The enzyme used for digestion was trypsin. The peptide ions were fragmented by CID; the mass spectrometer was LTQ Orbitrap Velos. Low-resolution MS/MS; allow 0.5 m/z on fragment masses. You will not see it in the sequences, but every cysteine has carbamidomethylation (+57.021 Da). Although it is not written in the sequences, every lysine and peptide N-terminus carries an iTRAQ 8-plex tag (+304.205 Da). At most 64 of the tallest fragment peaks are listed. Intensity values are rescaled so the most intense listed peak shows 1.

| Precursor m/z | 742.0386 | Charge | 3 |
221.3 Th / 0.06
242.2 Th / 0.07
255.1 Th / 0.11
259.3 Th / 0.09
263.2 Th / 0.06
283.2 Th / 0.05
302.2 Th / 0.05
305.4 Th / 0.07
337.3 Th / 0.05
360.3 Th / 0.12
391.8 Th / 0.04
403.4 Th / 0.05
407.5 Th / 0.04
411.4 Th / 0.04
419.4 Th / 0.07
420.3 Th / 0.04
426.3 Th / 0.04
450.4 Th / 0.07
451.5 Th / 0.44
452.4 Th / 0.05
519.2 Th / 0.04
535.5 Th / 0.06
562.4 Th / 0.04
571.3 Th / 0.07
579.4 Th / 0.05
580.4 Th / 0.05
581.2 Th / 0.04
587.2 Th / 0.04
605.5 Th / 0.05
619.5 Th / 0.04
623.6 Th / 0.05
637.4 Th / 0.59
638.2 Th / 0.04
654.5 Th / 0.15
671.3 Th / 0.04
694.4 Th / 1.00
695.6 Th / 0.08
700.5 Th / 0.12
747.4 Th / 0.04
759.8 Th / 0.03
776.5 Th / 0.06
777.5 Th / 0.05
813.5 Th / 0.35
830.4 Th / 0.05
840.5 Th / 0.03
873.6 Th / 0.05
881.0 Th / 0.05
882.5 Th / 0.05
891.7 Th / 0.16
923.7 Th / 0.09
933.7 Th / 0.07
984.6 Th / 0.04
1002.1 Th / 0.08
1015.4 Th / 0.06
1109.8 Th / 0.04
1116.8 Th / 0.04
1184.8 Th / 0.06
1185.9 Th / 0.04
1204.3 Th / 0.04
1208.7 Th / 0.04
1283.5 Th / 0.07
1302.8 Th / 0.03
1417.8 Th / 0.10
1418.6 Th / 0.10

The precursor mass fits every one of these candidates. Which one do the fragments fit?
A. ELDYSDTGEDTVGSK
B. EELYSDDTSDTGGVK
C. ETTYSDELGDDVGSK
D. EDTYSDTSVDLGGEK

The answer is D, EDTYSDTSVDLGGEK.

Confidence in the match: 0.99
Assignments: {"451.5": "y1", "452.4": "y1 isotope", "562.4": "y2-H2O", "580.4": "y2", "605.5": "y9++", "637.4": "y3", "638.2": "y3 isotope", "694.4": "y4", "695.6": "y4 isotope", "700.5": "b10-H2O++", "813.5": "b4", "882.5": "b5-H2O", "1015.4": "b6", "1302.8": "b9", "1417.8": "b10", "1418.6": "b10 isotope"}